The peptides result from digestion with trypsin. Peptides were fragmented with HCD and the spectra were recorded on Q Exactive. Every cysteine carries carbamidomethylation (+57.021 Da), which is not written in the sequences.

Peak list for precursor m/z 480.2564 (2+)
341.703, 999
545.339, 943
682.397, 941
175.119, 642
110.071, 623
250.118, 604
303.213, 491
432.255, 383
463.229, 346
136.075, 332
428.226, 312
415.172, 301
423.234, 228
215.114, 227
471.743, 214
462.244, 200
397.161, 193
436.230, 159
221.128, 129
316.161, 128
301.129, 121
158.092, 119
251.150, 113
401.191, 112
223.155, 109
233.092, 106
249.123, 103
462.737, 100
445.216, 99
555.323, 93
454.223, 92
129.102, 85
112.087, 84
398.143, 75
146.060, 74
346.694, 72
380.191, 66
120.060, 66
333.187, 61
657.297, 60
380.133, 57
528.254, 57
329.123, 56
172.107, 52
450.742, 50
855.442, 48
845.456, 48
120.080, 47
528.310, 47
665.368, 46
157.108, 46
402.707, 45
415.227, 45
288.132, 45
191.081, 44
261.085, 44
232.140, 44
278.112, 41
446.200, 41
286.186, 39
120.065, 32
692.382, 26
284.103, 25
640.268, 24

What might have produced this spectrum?
NYHIEKR, probability 99%

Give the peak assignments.
175.119 -> y1; 303.213 -> y2; 432.255 -> y3; 545.339 -> y4; 682.397 -> y5; 341.703 -> y5++; 845.456 -> y6; 423.234 -> y6++; 278.112 -> b2; 415.172 -> b3; 528.254 -> b4; 657.297 -> b5; 157.108 -> y1-H2O; 158.092 -> y1-NH3; 286.186 -> y2-NH3; 415.227 -> y3-NH3; 528.310 -> y4-NH3; 665.368 -> y5-NH3; 333.187 -> y5-NH3++; 261.085 -> b2-NH3; 397.161 -> b3-H2O; 398.143 -> b3-NH3; 640.268 -> b5-NH3; 250.118 -> a2; 471.743 -> p-NH3++; 223.155 -> int(HI-CO); 251.150 -> int(HI); 301.129 -> int(YH); 380.191 -> int(HIE); 110.071 -> immonium H; 112.087 -> immonium R-NH3; 136.075 -> immonium Y

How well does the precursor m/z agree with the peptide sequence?
The mass error is -0.2 ppm, as the calculated m/z is 480.2565.

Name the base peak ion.
m/z 341.703 is due to y5++, that is, the last 5 residues (HIEKR), charge 2+.